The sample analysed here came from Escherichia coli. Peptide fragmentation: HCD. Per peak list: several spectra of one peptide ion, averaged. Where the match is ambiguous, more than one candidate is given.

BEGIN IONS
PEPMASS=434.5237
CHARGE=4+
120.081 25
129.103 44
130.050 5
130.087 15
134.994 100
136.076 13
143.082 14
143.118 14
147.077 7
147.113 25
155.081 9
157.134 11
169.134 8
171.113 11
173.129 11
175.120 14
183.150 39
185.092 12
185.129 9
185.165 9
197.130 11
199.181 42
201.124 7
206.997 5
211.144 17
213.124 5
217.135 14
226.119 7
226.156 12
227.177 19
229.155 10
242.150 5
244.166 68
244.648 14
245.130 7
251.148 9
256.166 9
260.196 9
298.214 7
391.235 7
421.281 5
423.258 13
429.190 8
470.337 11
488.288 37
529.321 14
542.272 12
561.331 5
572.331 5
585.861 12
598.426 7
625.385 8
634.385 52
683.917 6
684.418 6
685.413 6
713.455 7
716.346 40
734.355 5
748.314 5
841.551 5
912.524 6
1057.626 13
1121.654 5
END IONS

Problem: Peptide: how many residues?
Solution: Number of residues: 16.

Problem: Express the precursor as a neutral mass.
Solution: Using (m/z − 1.00728) × 4, the mass is 1734.066 Da.

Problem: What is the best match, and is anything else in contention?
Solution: LLAAVPLSEKDKPLIK
Confidence: 0.99
Runners-up: none in contention

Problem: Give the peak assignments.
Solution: 129.103 y1-H2O | 130.087 y1-NH3 | 147.113 y1 | 199.181 a2 | 227.177 b2 | 242.150 int. AAV | 256.166 int. LAA | 260.196 y2 | 298.214 b3 | 421.281 y7²⁺ | 423.258 y11³⁺ | 470.337 y4 | 529.321 y9²⁺ | 585.861 y10²⁺ | 598.426 y5 | 625.385 y11-H2O²⁺ | 634.385 y11²⁺ | 683.917 y12²⁺ | 684.418 y12²⁺ 13C | 713.455 y6 | 841.551 y7 | 1057.626 y9